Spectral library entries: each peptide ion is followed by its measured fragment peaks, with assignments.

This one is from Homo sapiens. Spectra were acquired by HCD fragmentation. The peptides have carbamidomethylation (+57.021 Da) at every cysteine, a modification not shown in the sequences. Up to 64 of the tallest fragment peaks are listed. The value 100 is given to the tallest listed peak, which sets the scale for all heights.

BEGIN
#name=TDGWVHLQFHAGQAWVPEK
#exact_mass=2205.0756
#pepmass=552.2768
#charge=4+
# m/z	intensité	attribution
110.071	17	immonium H
129.066	15	internal AG
129.102	9	y1-H2O
130.065	10
130.086	10	y1-NH3
132.081	4
136.076	4
147.112	19	y1
159.091	37	immonium W
171.076	30
189.087	19	a2
199.107	10	internal PE-CO
216.097	10
217.082	26	b2
227.102	16	internal PE
244.108	17	internal GW
276.155	8	y2
337.185	4
355.195	4	y3-H2O
359.133	4	internal DGW
373.207	100	y3
454.972	24
472.275	16	y4
473.786	9
474.286	11
479.975	9
490.960	4
496.985	4
538.775	4
539.275	4
549.949	4	y14+++
550.285	9
558.361	10
583.641	4
631.316	13
654.915	8
658.349	8	y5
664.005	17	y17+++
664.342	23	y17+++ iso1
666.830	12
667.335	16
671.444	4
672.448	7
689.323	9
702.348	11	y18+++
718.935	9
719.432	27
720.452	6
724.351	4
724.846	12
740.362	7
746.371	7
755.897	8	y13++
759.871	10
765.855	4
817.885	4
824.423	12	y14++
824.922	13	y14++ iso1
867.915	5	b15++
868.429	7
873.947	4	y15++
914.473	11	y8
985.507	9	y9
1275.625	8
END
Certainty: 0.99